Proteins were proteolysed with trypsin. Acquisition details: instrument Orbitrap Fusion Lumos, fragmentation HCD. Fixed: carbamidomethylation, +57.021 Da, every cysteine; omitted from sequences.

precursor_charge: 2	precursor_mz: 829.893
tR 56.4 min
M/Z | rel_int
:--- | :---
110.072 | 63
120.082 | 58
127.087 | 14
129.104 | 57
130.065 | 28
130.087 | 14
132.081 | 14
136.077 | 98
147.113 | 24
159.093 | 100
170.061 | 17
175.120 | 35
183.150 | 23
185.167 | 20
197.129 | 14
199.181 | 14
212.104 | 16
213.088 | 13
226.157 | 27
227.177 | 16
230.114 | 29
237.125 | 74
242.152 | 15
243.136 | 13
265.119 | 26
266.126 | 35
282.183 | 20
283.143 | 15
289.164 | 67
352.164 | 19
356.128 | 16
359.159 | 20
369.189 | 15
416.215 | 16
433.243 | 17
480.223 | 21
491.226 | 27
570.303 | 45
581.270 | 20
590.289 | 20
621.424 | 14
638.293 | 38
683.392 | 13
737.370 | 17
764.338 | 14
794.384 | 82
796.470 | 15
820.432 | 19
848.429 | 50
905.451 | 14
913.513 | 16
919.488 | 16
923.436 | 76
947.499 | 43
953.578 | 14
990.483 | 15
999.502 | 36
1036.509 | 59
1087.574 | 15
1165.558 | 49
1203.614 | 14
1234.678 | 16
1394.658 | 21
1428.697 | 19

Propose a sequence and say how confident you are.
TYTQEIEGFVSDNR
How sure: 99%

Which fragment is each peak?
* 120.082 = imm. F
* 136.077 = imm. Y
* 175.120 = y1
* 237.125 = a2
* 265.119 = b2
* 289.164 = y2
* 359.159 = internal TQE
* 491.226 = y4
* 590.289 = y5
* 737.370 = y6
* 794.384 = y7
* 923.436 = y8
* 1036.509 = y9
* 1165.558 = y10
* 1394.658 = y12

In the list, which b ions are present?
b2.

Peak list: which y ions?
y1, y2, y4, y5, y6, y7, y8, y9, y10 and y12.